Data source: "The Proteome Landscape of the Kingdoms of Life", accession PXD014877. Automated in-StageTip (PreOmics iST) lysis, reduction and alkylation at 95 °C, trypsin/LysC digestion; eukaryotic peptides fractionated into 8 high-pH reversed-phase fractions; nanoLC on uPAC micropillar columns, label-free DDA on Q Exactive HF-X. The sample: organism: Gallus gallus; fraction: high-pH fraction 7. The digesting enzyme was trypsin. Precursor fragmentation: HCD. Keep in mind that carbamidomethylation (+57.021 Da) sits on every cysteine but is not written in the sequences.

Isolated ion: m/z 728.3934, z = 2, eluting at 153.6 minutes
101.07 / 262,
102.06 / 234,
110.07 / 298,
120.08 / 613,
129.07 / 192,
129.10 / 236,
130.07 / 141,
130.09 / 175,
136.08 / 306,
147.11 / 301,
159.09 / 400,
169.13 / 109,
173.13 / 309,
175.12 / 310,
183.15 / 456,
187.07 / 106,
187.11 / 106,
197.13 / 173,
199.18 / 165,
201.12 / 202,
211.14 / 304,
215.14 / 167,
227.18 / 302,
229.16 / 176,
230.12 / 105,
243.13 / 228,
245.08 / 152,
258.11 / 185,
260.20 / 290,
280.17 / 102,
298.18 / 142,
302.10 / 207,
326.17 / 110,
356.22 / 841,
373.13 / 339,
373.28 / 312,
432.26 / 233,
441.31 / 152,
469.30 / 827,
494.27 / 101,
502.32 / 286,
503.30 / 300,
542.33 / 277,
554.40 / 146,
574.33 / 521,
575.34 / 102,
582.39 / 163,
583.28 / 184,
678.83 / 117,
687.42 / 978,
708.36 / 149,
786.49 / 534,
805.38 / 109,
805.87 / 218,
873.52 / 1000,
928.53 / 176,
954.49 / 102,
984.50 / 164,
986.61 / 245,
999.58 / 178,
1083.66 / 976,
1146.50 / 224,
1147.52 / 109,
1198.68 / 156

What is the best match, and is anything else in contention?
AGEDPLSVLAAGTVR
Est. probability: 99%
Alternatives: none

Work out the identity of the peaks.
m/z 101.07: a2
m/z 102.06: immonium E
m/z 129.07: b2
m/z 175.12: y1
m/z 230.12: a3
m/z 258.11: b3
m/z 280.17: PLS-H2O internal
m/z 298.18: PLS internal
m/z 302.10: GED internal
m/z 326.17: DPL internal
m/z 373.13: b4
m/z 432.26: y4
m/z 503.30: y5
m/z 542.33: y11++
m/z 574.33: y6
m/z 583.28: b6
m/z 687.42: y7
m/z 786.49: y8
m/z 873.52: y9
m/z 986.61: y10
m/z 1083.66: y11
m/z 1198.68: y12